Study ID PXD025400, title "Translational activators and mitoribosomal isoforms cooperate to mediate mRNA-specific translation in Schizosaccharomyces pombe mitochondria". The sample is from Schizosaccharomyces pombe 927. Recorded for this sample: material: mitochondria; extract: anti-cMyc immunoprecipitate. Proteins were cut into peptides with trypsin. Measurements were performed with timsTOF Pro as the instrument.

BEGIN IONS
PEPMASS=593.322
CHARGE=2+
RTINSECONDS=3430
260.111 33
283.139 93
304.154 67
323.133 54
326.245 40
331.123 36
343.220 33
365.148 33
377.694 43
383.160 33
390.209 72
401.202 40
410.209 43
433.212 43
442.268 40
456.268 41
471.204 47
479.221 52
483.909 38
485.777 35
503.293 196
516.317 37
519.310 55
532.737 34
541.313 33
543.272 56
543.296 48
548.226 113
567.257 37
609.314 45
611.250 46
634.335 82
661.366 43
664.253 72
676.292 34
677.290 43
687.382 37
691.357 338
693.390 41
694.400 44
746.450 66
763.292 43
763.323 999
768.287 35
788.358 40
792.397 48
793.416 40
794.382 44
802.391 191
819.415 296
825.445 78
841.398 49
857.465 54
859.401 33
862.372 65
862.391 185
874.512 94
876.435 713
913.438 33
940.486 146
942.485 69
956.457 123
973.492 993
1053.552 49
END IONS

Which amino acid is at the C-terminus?
Arginine, written R.

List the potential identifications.
1) VLPGQGMLSQR: firm

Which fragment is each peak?
390.209 = y(3) +SQR | 503.293 = y(4) +L | 634.335 = y(5) +M | 691.357 = y(6) +G | 819.415 = y(7) +Q | 410.209 = y(7) 2+ | 876.435 = y(8) +G | 973.492 = y(9) +P | 802.391 = y(7)-NH3 | 401.202 = y(7)-H2O 2+ | 859.401 = y(8)-NH3 | 956.457 = y(9)-NH3 | 283.139 = int. PGQ | 471.204 = int. PGQGM

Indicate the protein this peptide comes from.
Mitochondrial protein import protein mas5 (mas5, O74752), residues 304 to 314.

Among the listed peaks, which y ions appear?
y3, y4, y5, y6, y7, y8 and y9.